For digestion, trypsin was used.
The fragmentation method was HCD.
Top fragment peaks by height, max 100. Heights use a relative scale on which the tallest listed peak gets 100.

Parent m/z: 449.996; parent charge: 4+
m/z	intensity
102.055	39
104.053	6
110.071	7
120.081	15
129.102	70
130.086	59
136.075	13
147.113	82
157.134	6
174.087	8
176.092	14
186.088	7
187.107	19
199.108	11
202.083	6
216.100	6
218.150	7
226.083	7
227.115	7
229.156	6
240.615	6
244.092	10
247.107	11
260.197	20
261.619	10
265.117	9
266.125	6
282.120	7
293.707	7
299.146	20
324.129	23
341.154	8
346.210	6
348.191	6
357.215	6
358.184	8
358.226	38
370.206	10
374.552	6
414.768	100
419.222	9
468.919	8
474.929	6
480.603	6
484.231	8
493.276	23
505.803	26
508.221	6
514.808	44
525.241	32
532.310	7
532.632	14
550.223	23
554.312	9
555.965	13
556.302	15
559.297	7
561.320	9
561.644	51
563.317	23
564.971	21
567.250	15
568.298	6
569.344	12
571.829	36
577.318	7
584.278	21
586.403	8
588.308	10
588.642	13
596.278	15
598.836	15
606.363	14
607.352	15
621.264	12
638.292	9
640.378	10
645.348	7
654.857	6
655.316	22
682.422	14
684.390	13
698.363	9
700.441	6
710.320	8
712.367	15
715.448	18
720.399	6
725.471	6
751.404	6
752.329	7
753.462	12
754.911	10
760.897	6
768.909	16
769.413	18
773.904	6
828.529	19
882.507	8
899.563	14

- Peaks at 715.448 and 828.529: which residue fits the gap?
  Measured gap 113.081 versus residue mass 113.084: a match to leucine or isoleucine (L/I).

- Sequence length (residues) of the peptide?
  Its length is 16 residues.

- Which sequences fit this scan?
  NSRPEANEALERGLLK
How sure: 99%

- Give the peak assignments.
  E immonium: 102.055
y1-H2O: 129.102
y1-NH3: 130.086
y1: 147.113
a2: 174.087
internal AN: 186.088
b2: 202.083
internal NE-H2O: 226.083
internal NE: 244.092
y2: 260.197
y5++: 293.707
b3-NH3: 341.154
b3: 358.184
y6++: 358.226
y7++: 414.768
y13+++: 480.603
y9-H2O++: 505.803
y9++: 514.808
y14+++: 532.632
y15+++: 561.644
y10-NH3++: 563.317
b5-NH3: 567.250
y10++: 571.829
b5: 584.278
y5: 586.403
y11-NH3++: 598.836
y11++: 607.352
b6-NH3: 638.292
b6: 655.316
y6: 715.448
y13++: 720.399
b7-NH3: 752.329
y7: 828.529
y8: 899.563

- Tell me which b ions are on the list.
  b2, b3, b5 and b6.

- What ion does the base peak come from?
  The peak at m/z 414.768 is the ion y7++, which here means the last 7 residues (LERGLLK), charge 2+.

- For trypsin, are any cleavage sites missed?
  n = 1; after R12.

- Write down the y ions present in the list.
  y1, y2, y5, y6, y7, y8, y9, y10, y11, y13, y14 and y15.